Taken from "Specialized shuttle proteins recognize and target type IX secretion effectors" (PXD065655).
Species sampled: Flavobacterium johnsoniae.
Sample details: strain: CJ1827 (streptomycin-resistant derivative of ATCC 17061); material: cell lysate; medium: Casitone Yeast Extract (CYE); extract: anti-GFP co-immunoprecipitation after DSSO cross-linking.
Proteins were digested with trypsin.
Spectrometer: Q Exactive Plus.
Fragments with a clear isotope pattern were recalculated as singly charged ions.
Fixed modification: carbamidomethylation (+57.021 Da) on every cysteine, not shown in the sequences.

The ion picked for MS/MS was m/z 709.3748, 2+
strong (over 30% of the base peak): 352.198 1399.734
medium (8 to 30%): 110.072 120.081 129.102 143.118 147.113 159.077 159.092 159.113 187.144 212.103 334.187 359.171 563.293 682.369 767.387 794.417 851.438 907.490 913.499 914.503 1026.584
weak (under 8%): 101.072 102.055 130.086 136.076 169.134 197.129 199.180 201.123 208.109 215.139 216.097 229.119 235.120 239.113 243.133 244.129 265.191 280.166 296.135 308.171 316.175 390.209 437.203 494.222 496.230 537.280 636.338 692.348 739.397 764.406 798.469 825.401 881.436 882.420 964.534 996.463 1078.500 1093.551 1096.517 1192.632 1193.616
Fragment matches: nothing assigned
Match: not identified